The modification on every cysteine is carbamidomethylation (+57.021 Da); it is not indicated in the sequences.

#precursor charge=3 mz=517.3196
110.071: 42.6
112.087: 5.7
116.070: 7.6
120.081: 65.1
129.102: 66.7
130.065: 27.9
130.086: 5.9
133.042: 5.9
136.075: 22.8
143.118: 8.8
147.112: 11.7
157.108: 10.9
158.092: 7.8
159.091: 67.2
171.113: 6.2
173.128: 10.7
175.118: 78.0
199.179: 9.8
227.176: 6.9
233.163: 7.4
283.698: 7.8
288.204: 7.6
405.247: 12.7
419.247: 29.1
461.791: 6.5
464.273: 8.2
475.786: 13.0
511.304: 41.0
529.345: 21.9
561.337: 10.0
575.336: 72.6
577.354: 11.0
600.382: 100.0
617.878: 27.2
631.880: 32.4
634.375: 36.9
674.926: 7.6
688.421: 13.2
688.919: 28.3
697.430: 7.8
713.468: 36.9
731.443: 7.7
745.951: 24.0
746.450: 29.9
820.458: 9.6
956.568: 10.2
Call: RRPALGWLAQLLR (0.99)
Mods: none | Elemental formula: C71H120N24O15 | Monoisotopic mass: 1548.9365 Da | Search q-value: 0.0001 | Precursor neutral mass: 1548.937 Da | Residues the ladder does not order: P3-L5, G6-W7
Marked peaks: {"Imm-R-NH3": 112.087, "int. LG-CO": 143.118, "b2(2+)": 157.108, "y1-NH3": 158.092, "Imm-W": 159.091, "int. LG": 171.113, "y1": 175.118, "int. LL-CO": 199.179, "int. LL": 227.176, "y2": 288.204, "b7(2+)": 419.247, "b4-NH3": 464.273, "b8(2+)": 475.786, "b9(2+)": 511.304, "y4": 529.345, "b10(2+)": 575.336, "b5-NH3": 577.354, "y5": 600.382, "b11(2+)": 631.880, "b6-NH3": 634.375, "b12(2+)": 688.421, "y12-NH3(2+)": 688.919, "y12(2+)": 697.430, "y6": 713.468, "b7-NH3": 820.458, "y8": 956.568}

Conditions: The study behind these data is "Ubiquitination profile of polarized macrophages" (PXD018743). Sample from Mus musculus. Proteins were subjected to digestion with trypsin. Fragmentation was carried out by HCD, with Q Exactive as the instrument.